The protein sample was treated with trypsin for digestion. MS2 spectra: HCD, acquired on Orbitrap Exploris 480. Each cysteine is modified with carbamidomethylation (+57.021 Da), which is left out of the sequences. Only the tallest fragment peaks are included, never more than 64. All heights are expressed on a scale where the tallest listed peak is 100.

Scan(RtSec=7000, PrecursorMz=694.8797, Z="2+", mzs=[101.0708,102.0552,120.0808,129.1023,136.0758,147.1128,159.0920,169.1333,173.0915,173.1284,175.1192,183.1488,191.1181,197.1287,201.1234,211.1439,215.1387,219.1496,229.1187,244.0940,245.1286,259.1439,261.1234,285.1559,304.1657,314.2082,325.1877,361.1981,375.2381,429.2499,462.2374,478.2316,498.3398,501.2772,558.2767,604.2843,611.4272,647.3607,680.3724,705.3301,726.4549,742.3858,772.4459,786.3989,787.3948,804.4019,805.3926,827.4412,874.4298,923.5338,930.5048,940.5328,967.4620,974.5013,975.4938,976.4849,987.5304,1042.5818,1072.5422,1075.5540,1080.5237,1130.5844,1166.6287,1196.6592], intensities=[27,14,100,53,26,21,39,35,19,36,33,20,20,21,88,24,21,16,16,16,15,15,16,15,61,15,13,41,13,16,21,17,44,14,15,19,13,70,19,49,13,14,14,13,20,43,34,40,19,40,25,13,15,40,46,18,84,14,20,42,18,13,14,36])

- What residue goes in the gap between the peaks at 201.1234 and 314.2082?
  The spacing comes out at 113.0848. That corresponds to leucine or isoleucine (L/I), residue mass 113.0841.

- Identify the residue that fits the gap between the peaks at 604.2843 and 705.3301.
  Here the gap is 101.0458, a match for threonine (T) with its residue mass of 101.0477.

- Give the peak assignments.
  175.1192 -> y1 +R | 361.1981 -> y2 +W | 604.2843 -> y5 +GAD | 705.3301 -> y6 +T | 804.4019 -> y7 +V | 974.5013 -> y9 +GL | 1075.5540 -> y10 +T | 201.1234 -> b2 +SL | 314.2082 -> b3 +L | 173.1284 -> a2 | 244.0940 -> internal GAD | 159.0920 -> imm. W

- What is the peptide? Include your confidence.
  SLLTGLVTGADWR [99%]
Likely also present: VGFVGGM[Oxidation]DIPLIR, charge 2, m/z 695.39; its peaks: 304.1657 -> b3 | 498.3398 -> y4 | 611.4272 -> y5 | 726.4549 -> y6 | 930.5048 -> y8 | 987.5304 -> y9